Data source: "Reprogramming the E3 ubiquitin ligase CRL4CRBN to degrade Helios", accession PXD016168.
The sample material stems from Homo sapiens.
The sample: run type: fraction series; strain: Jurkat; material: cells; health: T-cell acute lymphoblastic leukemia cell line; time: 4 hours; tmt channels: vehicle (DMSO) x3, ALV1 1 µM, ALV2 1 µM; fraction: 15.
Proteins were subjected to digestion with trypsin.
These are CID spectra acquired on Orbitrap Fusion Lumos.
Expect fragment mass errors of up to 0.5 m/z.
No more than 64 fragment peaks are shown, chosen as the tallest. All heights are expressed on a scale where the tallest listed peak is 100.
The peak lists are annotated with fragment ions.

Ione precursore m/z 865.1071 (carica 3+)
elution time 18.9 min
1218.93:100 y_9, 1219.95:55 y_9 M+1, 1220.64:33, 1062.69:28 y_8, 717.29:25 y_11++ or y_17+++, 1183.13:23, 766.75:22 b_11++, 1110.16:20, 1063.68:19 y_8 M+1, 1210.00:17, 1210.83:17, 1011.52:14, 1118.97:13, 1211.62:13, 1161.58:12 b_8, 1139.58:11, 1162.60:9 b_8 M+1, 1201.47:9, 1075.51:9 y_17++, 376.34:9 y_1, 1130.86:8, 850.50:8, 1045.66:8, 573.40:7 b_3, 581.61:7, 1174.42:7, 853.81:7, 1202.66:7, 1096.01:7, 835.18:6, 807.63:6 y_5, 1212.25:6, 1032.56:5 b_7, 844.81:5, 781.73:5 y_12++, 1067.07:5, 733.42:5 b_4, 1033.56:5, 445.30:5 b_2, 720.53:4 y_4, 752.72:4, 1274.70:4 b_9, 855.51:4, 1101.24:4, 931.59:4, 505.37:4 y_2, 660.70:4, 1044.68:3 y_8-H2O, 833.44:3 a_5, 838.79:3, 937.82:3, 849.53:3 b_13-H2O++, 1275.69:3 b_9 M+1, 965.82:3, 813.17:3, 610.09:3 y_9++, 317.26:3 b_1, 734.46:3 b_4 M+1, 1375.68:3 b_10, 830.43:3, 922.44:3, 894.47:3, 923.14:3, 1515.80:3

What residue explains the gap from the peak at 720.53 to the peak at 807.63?
The gap is 87.10, which matches serine (S), residue mass 87.03.

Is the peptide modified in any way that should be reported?
Modified: yes (a TMT 6/10/11-plex tag on the N-terminus, carbamidomethylation on C4 and a TMT 6/10/11-plex tag on K19).

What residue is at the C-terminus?
It is lysine (K).

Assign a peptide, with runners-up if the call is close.
(tmt)-SQQC(cam)QGNELTRPSASSQEK(tmt)
Chance of being right: 0.98
Lower-ranked matches: none

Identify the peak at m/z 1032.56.
Ion b_7 is the peak at m/z 1032.56: the first 7 residues (SQQCQGN), charge 1+.

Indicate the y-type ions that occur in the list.
y1, y2, y4, y5, y8, y9, y12 and y17.

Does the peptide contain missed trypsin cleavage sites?
No, none.

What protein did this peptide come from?
Transcription termination factor 2 (TTF2, Q9UNY4), residues 221 to 239.